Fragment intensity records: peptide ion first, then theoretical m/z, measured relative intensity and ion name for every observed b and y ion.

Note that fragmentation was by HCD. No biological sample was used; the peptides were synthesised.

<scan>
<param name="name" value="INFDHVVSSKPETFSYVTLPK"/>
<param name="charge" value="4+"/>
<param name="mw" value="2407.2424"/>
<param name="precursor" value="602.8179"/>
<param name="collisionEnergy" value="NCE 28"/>
<peaks>
  <p m_z="147.1128" I="3" ion="y1"/>
  <p m_z="228.1343" I="17" ion="b2"/>
  <p m_z="229.6523" I="1" ion="y4²⁺"/>
  <p m_z="244.1656" I="37" ion="y2"/>
  <p m_z="279.1865" I="2" ion="y5²⁺"/>
  <p m_z="314.1479" I="4" ion="b5²⁺"/>
  <p m_z="357.2496" I="4" ion="y3"/>
  <p m_z="360.7182" I="3" ion="y6²⁺"/>
  <p m_z="363.6821" I="4" ion="b6²⁺"/>
  <p m_z="375.2027" I="1" ion="b3"/>
  <p m_z="404.2342" I="1" ion="y7²⁺"/>
  <p m_z="413.2163" I="2" ion="b7²⁺"/>
  <p m_z="458.2973" I="18" ion="y4"/>
  <p m_z="477.7684" I="1" ion="y8²⁺"/>
  <p m_z="557.3657" I="14" ion="y5"/>
  <p m_z="563.6141" I="2" ion="b15³⁺"/>
  <p m_z="564.2958" I="2" ion="b10²⁺"/>
  <p m_z="627.2885" I="7" ion="b5"/>
  <p m_z="640.3473" I="9" ion="y17³⁺"/>
  <p m_z="641.3399" I="16" ion="y11²⁺"/>
  <p m_z="678.6896" I="8" ion="y18³⁺"/>
  <p m_z="705.3874" I="2" ion="y12²⁺"/>
  <p m_z="720.4291" I="9" ion="y6"/>
  <p m_z="722.3687" I="5" ion="b19³⁺"/>
  <p m_z="726.3569" I="4" ion="b6"/>
  <p m_z="727.7124" I="47" ion="y19³⁺"/>
  <p m_z="727.8674" I="3" ion="b13²⁺"/>
  <p m_z="748.9034" I="2" ion="y13²⁺"/>
  <p m_z="754.7195" I="5" ion="b20³⁺"/>
  <p m_z="765.7267" I="100" ion="y20³⁺"/>
  <p m_z="792.4194" I="13" ion="y14²⁺"/>
  <p m_z="801.4016" I="2" ion="b14²⁺"/>
  <p m_z="807.4611" I="12" ion="y7"/>
  <p m_z="825.4254" I="3" ion="b7"/>
  <p m_z="841.9536" I="16" ion="y15²⁺"/>
  <p m_z="844.9175" I="4" ion="b15²⁺"/>
  <p m_z="891.4879" I="5" ion="y16²⁺"/>
  <p m_z="912.4574" I="1" ion="b8"/>
  <p m_z="926.4492" I="3" ion="b16²⁺"/>
  <p m_z="954.5295" I="3" ion="y8"/>
  <p m_z="960.0173" I="1" ion="y17²⁺"/>
  <p m_z="999.4894" I="1" ion="b9"/>
  <p m_z="1017.5308" I="3" ion="y18²⁺"/>
  <p m_z="1026.5073" I="2" ion="b18²⁺"/>
  <p m_z="1055.5771" I="3" ion="y9"/>
  <p m_z="1127.5844" I="1" ion="b10"/>
  <p m_z="1281.6725" I="5" ion="y11"/>
</peaks>
</scan>

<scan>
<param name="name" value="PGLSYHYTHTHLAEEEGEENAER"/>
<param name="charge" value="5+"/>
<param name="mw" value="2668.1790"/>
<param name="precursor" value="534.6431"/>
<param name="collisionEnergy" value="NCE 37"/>
<peaks>
  <p m_z="155.0815" I="34" ion="b2"/>
  <p m_z="175.1190" I="68" ion="y1"/>
  <p m_z="268.1656" I="12" ion="b3"/>
  <p m_z="304.1616" I="46" ion="y2"/>
  <p m_z="328.1635" I="13" ion="b6²⁺"/>
  <p m_z="355.1976" I="10" ion="b4"/>
  <p m_z="375.1987" I="71" ion="y3"/>
  <p m_z="409.6952" I="5" ion="b7²⁺"/>
  <p m_z="432.2036" I="23" ion="b11³⁺"/>
  <p m_z="460.2191" I="5" ion="b8²⁺"/>
  <p m_z="469.8983" I="16" ion="b12³⁺"/>
  <p m_z="489.2416" I="100" ion="y4"/>
  <p m_z="493.5774" I="22" ion="b13³⁺"/>
  <p m_z="518.2609" I="9" ion="b5"/>
  <p m_z="528.7485" I="4" ion="b9²⁺"/>
  <p m_z="536.5916" I="22" ion="b14³⁺"/>
  <p m_z="579.2723" I="6" ion="b10²⁺"/>
  <p m_z="579.6058" I="16" ion="b15³⁺"/>
  <p m_z="584.2591" I="2" ion="y15³⁺"/>
  <p m_z="618.2842" I="59" ion="y5"/>
  <p m_z="622.6199" I="2" ion="b16³⁺"/>
  <p m_z="647.8018" I="43" ion="b11²⁺"/>
  <p m_z="655.3198" I="15" ion="b6"/>
  <p m_z="704.3439" I="20" ion="b12²⁺"/>
  <p m_z="739.8624" I="19" ion="b13²⁺"/>
  <p m_z="747.3268" I="7" ion="y6"/>
  <p m_z="804.3837" I="27" ion="b14²⁺"/>
  <p m_z="818.3832" I="7" ion="b7"/>
  <p m_z="868.9050" I="12" ion="b15²⁺"/>
  <p m_z="919.4308" I="7" ion="b8"/>
  <p m_z="933.4263" I="3" ion="b16²⁺"/>
  <p m_z="961.9370" I="4" ion="b17²⁺"/>
  <p m_z="1056.4897" I="6" ion="b9"/>
  <p m_z="1157.5375" I="6" ion="b10"/>
  <p m_z="1294.5963" I="2" ion="b11"/>
</peaks>
</scan>

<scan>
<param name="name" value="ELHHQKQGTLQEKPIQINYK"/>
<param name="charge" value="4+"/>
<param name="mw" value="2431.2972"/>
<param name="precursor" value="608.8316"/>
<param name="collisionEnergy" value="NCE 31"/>
<peaks>
  <p m_z="147.1128" I="35" ion="y1"/>
  <p m_z="173.0888" I="13" ion="b4³⁺"/>
  <p m_z="243.1339" I="30" ion="b2"/>
  <p m_z="310.1761" I="26" ion="y2"/>
  <p m_z="380.1928" I="27" ion="b3"/>
  <p m_z="387.2063" I="12" ion="b6²⁺"/>
  <p m_z="424.2191" I="21" ion="y3"/>
  <p m_z="438.2529" I="49" ion="y7²⁺"/>
  <p m_z="451.2356" I="10" ion="b7²⁺"/>
  <p m_z="517.2518" I="10" ion="b4"/>
  <p m_z="537.3031" I="21" ion="y4"/>
  <p m_z="586.8122" I="11" ion="b10²⁺"/>
  <p m_z="589.9882" I="8" ion="b15³⁺"/>
  <p m_z="645.3104" I="10" ion="b5"/>
  <p m_z="650.8415" I="10" ion="b11²⁺"/>
  <p m_z="665.3617" I="40" ion="y5"/>
  <p m_z="685.0445" I="30" ion="y17³⁺"/>
  <p m_z="687.3930" I="10" ion="y11²⁺"/>
  <p m_z="715.3628" I="17" ion="b12²⁺"/>
  <p m_z="730.7308" I="14" ion="y18³⁺"/>
  <p m_z="766.4276" I="33" ion="y13²⁺"/>
  <p m_z="778.4457" I="10" ion="y6"/>
  <p m_z="779.4102" I="11" ion="b13²⁺"/>
  <p m_z="830.4568" I="12" ion="y14²⁺"/>
  <p m_z="875.4985" I="100" ion="y7"/>
</peaks>
</scan>

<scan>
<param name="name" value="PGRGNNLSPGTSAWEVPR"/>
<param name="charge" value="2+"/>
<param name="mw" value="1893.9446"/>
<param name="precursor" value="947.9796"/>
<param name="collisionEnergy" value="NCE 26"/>
<peaks>
  <p m_z="175.1190" I="16" ion="y1"/>
  <p m_z="272.1717" I="21" ion="y2"/>
  <p m_z="311.1826" I="24" ion="b3"/>
  <p m_z="371.2401" I="74" ion="y3"/>
  <p m_z="762.8631" I="50" ion="b15²⁺"/>
  <p m_z="812.3973" I="42" ion="b16²⁺"/>
  <p m_z="870.9424" I="17" ion="y16²⁺"/>
  <p m_z="1099.5531" I="40" ion="y10"/>
  <p m_z="1186.5851" I="27" ion="y11"/>
  <p m_z="1299.6692" I="17" ion="y12"/>
  <p m_z="1524.7190" I="100" ion="b15"/>
  <p m_z="1584.7765" I="50" ion="y15"/>
  <p m_z="1623.7874" I="40" ion="b16"/>
</peaks>
</scan>

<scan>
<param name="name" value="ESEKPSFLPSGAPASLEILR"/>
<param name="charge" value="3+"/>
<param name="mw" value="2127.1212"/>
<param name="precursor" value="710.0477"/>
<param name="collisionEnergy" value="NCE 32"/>
<peaks>
  <p m_z="175.1190" I="9" ion="y1"/>
  <p m_z="217.0819" I="2" ion="b2"/>
  <p m_z="288.2030" I="3" ion="y2"/>
  <p m_z="401.2871" I="3" ion="y3"/>
  <p m_z="449.7715" I="33" ion="y8²⁺"/>
  <p m_z="474.2195" I="3" ion="b4"/>
  <p m_z="530.3297" I="7" ion="y4"/>
  <p m_z="571.2722" I="4" ion="b5"/>
  <p m_z="605.8431" I="8" ion="y12²⁺"/>
  <p m_z="643.4138" I="7" ion="y5"/>
  <p m_z="730.4457" I="23" ion="y6"/>
  <p m_z="801.4828" I="16" ion="y7"/>
  <p m_z="805.3727" I="11" ion="b7"/>
  <p m_z="898.5356" I="100" ion="y8"/>
  <p m_z="918.4567" I="24" ion="b8"/>
  <p m_z="969.5728" I="6" ion="y9"/>
  <p m_z="1026.5942" I="14" ion="y10"/>
  <p m_z="1113.6262" I="14" ion="y11"/>
  <p m_z="1210.6790" I="15" ion="y12"/>
  <p m_z="1230.6001" I="5" ion="b12"/>
</peaks>
</scan>